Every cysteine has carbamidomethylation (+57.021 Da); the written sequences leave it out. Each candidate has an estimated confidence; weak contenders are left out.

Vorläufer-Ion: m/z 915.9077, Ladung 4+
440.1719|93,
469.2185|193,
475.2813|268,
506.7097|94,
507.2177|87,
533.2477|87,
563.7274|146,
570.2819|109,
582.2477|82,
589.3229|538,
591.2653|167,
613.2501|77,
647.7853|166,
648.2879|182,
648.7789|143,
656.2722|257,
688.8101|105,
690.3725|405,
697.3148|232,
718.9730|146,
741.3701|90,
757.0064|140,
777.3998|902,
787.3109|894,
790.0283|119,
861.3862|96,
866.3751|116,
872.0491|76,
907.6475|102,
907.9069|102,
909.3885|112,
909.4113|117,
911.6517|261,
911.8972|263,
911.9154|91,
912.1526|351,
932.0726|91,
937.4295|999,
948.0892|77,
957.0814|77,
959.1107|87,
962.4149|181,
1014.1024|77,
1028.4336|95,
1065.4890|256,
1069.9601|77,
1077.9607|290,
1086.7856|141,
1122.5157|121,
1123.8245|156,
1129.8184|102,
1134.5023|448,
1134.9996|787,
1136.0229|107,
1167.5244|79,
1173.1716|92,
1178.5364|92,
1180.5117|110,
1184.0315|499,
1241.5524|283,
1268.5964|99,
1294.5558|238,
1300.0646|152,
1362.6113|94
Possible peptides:
1. CIHSSAMPQNYQDSLGHEVIVNN[+0.9840]QCSTNSLQK, 0.75
2. CIHSSAMPQNYQDSLGHEVIVN[+0.9840]NQCSTNSLQK, 0.15
The fragments leave the site open.
Ions assigned for the first candidate:
475.2813 y4
589.3229 y5 +N
690.3725 y6 +T
777.3998 y7 +S
937.4295 y8 +C
469.2185 y8++
1065.4890 y9 +Q
533.2477 y9++
1180.5117 y10 +N[+0.9840]
1294.5558 y11 +N
647.7853 y11++
697.3148 y12++ +V
1122.5157 y20++
1167.5244 y31+++
656.2722 b6
787.3109 b7 +M
506.7097 b9++ +PQ
1028.4336 b18++
1077.9607 b19++ +V
718.9730 b19+++
1134.5023 b20++ +I
1184.0315 b21++ +V
582.2477 y10-NH3++
911.6517 precursor-NH3++++
648.2879 y11++ isotope
911.8972 precursor-NH3++++ isotope
912.1526 precursor-NH3++++ 2nd isotope
1134.9996 b20++ isotope

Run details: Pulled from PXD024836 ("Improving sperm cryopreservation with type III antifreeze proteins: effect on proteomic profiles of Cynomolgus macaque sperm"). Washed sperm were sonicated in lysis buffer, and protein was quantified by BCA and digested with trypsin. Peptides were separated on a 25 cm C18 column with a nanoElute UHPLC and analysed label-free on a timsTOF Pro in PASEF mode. Sample details: organism: Macaca fascicularis; material: sperm. Cleavage enzyme: trypsin. Note that the instrument was timsTOF Pro.